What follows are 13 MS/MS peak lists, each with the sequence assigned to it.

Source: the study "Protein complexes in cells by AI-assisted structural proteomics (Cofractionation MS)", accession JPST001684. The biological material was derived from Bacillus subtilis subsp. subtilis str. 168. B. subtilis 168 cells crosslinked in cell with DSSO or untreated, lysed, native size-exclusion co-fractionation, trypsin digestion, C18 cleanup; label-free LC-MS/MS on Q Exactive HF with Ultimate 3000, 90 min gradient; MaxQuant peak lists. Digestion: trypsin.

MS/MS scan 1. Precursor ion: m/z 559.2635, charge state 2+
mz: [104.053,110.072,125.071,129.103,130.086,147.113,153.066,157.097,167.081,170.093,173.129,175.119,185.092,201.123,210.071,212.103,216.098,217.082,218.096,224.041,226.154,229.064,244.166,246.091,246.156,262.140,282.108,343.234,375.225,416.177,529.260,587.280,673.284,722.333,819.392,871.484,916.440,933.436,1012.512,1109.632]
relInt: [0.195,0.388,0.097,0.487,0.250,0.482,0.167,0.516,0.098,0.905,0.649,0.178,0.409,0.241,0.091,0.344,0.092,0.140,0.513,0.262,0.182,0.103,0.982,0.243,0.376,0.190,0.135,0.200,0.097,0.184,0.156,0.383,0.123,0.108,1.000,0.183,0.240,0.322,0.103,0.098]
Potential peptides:
- SPNPSEMLDK (confidence 0.99)
Calculated mass: 1116.5121 Da
Mass error: +0.3 ppm
Protein match: Uncharacterized metallophosphoesterase-like protein YydB (yydB, Q45600)
Neutral mass: 1116.512 Da
Order taken from the database: S1-P2, S5-M7
What each peak is:
147.113 → y1
262.140 → y2
375.225 → y3
722.333 → y6
819.392 → y7
933.436 → y8
185.092 → b2
129.103 → y1-H2O
130.086 → y1-NH3
167.081 → b2-H2O
282.108 → b3-NH3
157.097 → a2
673.284 → int PSEMLD
104.053 → imm. M

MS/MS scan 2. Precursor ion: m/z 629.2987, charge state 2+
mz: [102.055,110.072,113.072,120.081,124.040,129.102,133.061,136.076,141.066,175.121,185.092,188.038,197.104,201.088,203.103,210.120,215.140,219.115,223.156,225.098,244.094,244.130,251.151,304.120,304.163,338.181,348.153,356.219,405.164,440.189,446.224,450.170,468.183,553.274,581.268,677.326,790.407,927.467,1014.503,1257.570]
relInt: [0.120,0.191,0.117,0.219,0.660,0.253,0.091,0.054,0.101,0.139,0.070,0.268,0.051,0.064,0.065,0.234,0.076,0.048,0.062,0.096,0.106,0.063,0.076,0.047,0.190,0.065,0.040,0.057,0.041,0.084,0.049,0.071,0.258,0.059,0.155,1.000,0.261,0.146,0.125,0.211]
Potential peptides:
- DQSHLPFEER (confidence 0.99)
Calculated mass: 1256.5786 Da
Mass error: +3.4 ppm
Protein match: Uridine kinase (udk, O32033)
Neutral mass: 1256.583 Da
Order taken from the database: D1-Q2, P6-E8
What each peak is:
175.121 → y1
304.163 → y2
677.326 → y5
790.407 → y6
927.467 → y7
1014.503 → y8
244.094 → b2
468.183 → b4
581.268 → b5
450.170 → b4-H2O
440.189 → a4
553.274 → a5
197.104 → int SH-CO
223.156 → int HL-CO
225.098 → int SH
251.151 → int HL
338.181 → int SHL
102.055 → imm. E
110.072 → imm. H
120.081 → imm. F

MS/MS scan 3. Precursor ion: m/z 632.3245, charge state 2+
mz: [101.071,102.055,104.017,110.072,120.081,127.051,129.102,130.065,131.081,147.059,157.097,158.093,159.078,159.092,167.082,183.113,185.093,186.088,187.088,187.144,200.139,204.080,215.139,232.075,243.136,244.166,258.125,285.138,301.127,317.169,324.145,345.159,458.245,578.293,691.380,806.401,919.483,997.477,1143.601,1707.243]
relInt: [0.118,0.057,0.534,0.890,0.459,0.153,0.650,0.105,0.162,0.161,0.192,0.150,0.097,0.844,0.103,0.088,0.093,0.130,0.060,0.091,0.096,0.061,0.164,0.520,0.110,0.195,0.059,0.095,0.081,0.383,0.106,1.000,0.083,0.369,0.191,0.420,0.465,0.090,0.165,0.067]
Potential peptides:
- C[+71.0371]GIIDLPYGGGK (confidence 0.90)
Protein match: Cryptic catabolic NAD-specific glutamate dehydrogenase GudB (gudB, P50735)
Neutral mass: 1262.634 Da
What each peak is:
578.293 → y6
691.380 → y7
806.401 → y8
919.483 → y9
232.075 → b2
345.159 → b3
458.245 → b4
129.102 → y1-H2O
147.059 → a1
204.080 → a2
317.169 → a3

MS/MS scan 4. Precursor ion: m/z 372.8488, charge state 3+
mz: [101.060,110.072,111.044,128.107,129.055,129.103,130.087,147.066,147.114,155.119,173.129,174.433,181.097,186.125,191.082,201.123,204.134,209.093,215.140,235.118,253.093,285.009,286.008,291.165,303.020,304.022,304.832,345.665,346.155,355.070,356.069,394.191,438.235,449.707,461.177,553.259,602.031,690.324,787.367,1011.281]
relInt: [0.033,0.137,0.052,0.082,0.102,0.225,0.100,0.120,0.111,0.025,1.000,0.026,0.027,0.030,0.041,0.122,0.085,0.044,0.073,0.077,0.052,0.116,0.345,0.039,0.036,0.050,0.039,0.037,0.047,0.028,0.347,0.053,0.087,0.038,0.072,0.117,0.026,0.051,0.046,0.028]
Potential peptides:
- SLEPHDFSGK (confidence 0.99)
Calculated mass: 1115.5247 Da
Mass error: -0.1 ppm
Protein match: Uncharacterized protein YjjA (yjjA, O34394)
Neutral mass: 1115.525 Da
Order taken from the database: S1-L2
What each peak is:
147.114 → y1
204.134 → y2
291.165 → y3
438.235 → y4
553.259 → y5
690.324 → y6
345.665 → y6^2
787.367 → y7
394.191 → y7^2
201.123 → b2
129.103 → y1-H2O
130.087 → y1-NH3
186.125 → y2-H2O
449.707 → y8-H2O^2
173.129 → a2
235.118 → int PH
253.093 → int HD
110.072 → imm. H

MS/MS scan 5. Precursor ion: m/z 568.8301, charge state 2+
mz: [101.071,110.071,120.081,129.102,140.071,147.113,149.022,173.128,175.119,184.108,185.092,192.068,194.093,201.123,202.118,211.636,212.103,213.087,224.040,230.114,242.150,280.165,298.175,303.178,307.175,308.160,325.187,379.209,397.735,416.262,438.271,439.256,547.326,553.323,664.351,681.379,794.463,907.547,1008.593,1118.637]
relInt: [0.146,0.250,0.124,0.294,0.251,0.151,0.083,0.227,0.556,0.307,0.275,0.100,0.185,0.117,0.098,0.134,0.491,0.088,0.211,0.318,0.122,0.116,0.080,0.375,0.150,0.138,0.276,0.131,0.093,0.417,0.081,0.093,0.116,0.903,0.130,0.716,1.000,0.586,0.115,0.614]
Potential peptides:
- QTILQHIQR (confidence 0.99)
Calculated mass: 1135.6462 Da
Mass error: -0.5 ppm
Protein match: Endoribonuclease YloC (yloC, O34441)
Neutral mass: 1135.646 Da
Order taken from the database: none
What each peak is:
175.119 → y1
303.178 → y2
416.262 → y3
553.323 → y4
681.379 → y5
794.463 → y6
397.735 → y6^2
907.547 → y7
1008.593 → y8
230.114 → b2
664.351 → y5-NH3
212.103 → b2-H2O
213.087 → b2-NH3
325.187 → b3-H2O
438.271 → b4-H2O
439.256 → b4-NH3
101.071 → a1
202.118 → a2
242.150 → int LQ
379.209 → int LQH
110.071 → imm. H

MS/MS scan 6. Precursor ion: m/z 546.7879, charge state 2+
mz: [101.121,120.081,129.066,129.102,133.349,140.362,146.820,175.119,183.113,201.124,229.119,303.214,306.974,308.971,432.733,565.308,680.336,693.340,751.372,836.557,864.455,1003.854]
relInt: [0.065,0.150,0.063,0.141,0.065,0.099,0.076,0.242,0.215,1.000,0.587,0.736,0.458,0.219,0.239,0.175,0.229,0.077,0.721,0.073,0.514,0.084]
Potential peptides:
- EVIADFDKR (confidence 0.99)
Calculated mass: 1091.5611 Da
Mass error: +0.1 ppm
Protein match: Probable siderophore-binding lipoprotein YfiY (yfiY, O31567)
Neutral mass: 1091.561 Da
Order taken from the database: E1-V2, F6-D7
What each peak is:
175.119 → y1
303.214 → y2
565.308 → y4
680.336 → y5
751.372 → y6
864.455 → y7
432.733 → y7^2
229.119 → b2
201.124 → a2
120.081 → imm. F

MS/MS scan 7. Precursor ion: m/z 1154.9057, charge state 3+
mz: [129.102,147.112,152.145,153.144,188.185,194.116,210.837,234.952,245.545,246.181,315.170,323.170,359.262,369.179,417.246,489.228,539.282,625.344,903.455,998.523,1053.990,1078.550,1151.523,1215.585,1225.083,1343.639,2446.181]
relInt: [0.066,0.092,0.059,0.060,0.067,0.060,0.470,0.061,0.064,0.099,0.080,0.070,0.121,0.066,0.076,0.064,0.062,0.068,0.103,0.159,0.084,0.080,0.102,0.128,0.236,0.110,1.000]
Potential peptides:
- GLSGLEFAAGIPGSVGGAVYMNAGAHGSDMSEILVK (confidence 0.90)
Calculated mass: 3461.6959 Da
Mass error: -0.2 ppm
Protein match: UDP-N-acetylenolpyruvoylglucosamine reductase (murB, P18579)
Neutral mass: 3461.695 Da
Order taken from the database: G1-G4, L5-G10, I11-V15, G16-A23, G24-A25, G27-I33
What each peak is:
147.112 → y1
246.181 → y2
359.262 → y3
1078.550 → y10
1215.585 → y11
1343.639 → y13
1053.990 → y21^2
315.170 → b4
903.455 → b10
129.102 → y1-H2O
539.282 → b6-H2O
998.523 → b11-H2O

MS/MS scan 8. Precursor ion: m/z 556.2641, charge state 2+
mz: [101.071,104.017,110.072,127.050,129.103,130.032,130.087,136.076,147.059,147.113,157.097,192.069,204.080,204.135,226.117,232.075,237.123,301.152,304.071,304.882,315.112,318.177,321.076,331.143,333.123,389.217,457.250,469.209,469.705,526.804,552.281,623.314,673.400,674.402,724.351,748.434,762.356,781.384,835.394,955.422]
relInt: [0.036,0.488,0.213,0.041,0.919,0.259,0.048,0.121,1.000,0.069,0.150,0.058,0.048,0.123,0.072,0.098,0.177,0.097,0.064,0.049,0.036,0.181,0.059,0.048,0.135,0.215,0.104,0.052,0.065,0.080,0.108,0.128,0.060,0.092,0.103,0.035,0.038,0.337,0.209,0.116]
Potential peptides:
- GVC[+71.0371]GTAYANGK (confidence 0.90)
Protein match: Protein YtsP (ytsP, O34553)
Neutral mass: 1110.514 Da
What each peak is:
147.113 → y1
204.135 → y2
318.177 → y3
389.217 → y4
552.281 → y5
623.314 → y6
781.384 → y8
955.422 → y9
157.097 → b2
331.143 → b3
130.087 → y1-NH3
301.152 → y3-NH3
469.209 → y9-H2O^2
469.705 → y9-NH3^2
129.103 → a2
204.080 → int C[+71.0371]G-CO
232.075 → int C[+71.0371]G
315.112 → int C[+71.0371]GT-H2O
333.123 → int C[+71.0371]GT
136.076 → imm. Y

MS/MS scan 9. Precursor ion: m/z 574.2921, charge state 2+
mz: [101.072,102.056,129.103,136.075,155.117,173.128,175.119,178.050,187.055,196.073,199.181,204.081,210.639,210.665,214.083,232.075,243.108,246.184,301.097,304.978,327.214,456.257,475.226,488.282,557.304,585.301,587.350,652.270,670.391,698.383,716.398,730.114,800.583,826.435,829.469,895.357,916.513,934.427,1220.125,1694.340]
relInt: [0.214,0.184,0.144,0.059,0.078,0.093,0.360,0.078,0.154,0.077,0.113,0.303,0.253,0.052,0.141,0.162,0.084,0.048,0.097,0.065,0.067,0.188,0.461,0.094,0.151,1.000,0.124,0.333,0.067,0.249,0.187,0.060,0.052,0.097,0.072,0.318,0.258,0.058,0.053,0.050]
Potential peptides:
- GC[+71.0371]SIEVNQVK (confidence 0.90)
Protein match: HTH-type transcriptional regulator LrpA (lrpA, P96652)
Neutral mass: 1146.570 Da
What each peak is:
246.184 → y2
488.282 → y4
587.350 → y5
716.398 → y6
829.469 → y7
916.513 → y8
232.075 → b2
129.103 → y1-H2O
698.383 → y6-H2O
301.097 → b3-H2O
204.081 → a2
101.072 → imm. Q
102.056 → imm. E

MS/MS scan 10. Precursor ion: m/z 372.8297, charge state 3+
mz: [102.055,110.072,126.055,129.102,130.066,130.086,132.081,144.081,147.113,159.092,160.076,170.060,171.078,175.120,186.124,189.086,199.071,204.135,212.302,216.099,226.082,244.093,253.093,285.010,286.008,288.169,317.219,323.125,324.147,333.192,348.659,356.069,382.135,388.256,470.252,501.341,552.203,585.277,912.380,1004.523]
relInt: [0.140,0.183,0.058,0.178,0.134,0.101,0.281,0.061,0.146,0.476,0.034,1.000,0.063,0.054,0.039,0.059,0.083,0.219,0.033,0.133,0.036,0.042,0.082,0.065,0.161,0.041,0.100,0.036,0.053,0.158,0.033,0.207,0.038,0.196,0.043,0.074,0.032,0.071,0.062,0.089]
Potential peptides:
- WESEDHWK (confidence 0.99)
Calculated mass: 1115.4672 Da
Mass error: +0.0 ppm
Protein match: Heme-degrading monooxygenase HmoA (hmoA, O31534)
Neutral mass: 1115.467 Da
Order taken from the database: W1-E4
What each peak is:
147.113 → y1
333.192 → y2
470.252 → y3
585.277 → y4
129.102 → y1-H2O
130.086 → y1-NH3
348.659 → y5-H2O^2
912.380 → y7-H2O
382.135 → int EDH
102.055 → imm. E
110.072 → imm. H
159.092 → imm. W

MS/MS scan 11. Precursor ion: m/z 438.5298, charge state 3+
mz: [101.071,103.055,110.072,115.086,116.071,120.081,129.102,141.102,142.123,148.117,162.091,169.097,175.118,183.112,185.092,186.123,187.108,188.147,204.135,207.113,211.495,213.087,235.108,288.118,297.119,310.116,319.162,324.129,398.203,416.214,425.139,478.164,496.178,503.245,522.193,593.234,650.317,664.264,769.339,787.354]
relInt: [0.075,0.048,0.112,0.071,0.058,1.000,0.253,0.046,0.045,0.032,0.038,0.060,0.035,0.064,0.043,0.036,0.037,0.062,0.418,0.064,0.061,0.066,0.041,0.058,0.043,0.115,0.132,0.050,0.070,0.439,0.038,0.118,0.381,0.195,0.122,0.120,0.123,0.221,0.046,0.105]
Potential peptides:
- ADHGDPAFSPDGK (confidence 0.99)
Calculated mass: 1312.5684 Da
Mass error: -0.6 ppm
Protein match: Uncharacterized peptidase YuxL (yuxL, P39839)
Neutral mass: 1312.568 Da
Order taken from the database: A1-H3, G4-D5, G12-K13
What each peak is:
204.135 → y2
319.162 → y3
416.214 → y4
503.245 → y5
650.317 → y6
324.129 → b3
496.178 → b5
593.234 → b6
297.119 → b6^2
664.264 → b7
129.102 → y1-H2O
186.123 → y2-H2O
187.108 → y2-NH3
398.203 → y4-H2O
478.164 → b5-H2O
288.118 → b6-H2O^2
141.102 → int PA-CO
169.097 → int PA
185.092 → int SP
207.113 → int FS-CO
213.087 → int DP
235.108 → int FS
310.116 → int DHG
425.139 → int DHGD
110.072 → imm. H
120.081 → imm. F

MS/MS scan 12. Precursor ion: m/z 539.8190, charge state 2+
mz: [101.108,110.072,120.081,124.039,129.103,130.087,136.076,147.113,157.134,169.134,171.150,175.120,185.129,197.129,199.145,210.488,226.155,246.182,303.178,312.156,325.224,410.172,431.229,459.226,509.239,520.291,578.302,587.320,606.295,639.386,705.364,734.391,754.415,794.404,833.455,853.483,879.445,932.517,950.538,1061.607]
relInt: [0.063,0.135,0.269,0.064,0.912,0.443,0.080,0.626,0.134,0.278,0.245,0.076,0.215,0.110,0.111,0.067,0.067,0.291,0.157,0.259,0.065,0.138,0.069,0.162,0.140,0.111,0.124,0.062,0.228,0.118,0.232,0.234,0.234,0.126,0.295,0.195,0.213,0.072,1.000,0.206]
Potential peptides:
- KPVDFFVVK (confidence 0.99)
Calculated mass: 1077.6223 Da
Mass error: +1.1 ppm
Protein match: Phenylalanine--tRNA ligase beta subunit (pheT, P17922)
Neutral mass: 1077.623 Da
Order taken from the database: none
What each peak is:
147.113 → y1
246.182 → y2
639.386 → y5
754.415 → y6
853.483 → y7
950.538 → y8
226.155 → b2
325.224 → b3
587.320 → b5
734.391 → b6
833.455 → b7
932.517 → b8
129.103 → y1-H2O
130.087 → y1-NH3
101.108 → a1
169.134 → int PV-CO
171.150 → int VV-CO
197.129 → int PV
199.145 → int VV
312.156 → int PVD
410.172 → int DFF
459.226 → int PVDF
509.239 → int VDFF
606.295 → int PVDFF
705.364 → int PVDFFV
120.081 → imm. F

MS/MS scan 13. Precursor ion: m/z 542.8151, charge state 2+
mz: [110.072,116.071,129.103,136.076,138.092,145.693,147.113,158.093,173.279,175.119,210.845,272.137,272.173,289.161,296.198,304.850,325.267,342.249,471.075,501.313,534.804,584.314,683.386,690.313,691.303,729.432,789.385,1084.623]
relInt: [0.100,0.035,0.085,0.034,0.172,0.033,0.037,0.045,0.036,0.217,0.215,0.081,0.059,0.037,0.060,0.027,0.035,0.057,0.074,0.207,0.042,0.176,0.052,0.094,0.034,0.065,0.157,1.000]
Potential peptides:
- AQRLDVINR (confidence 0.99)
Calculated mass: 1083.6149 Da
Mass error: +0.7 ppm
Protein match: Transcription-repair-coupling factor (mfd, P37474)
Neutral mass: 1083.616 Da
Order taken from the database: A1-R3, L4-D5
What each peak is:
175.119 → y1
289.161 → y2
501.313 → y4
729.432 → y6
584.314 → b5
683.386 → b6
158.093 → y1-NH3
272.137 → y2-NH3
1084.623 → parent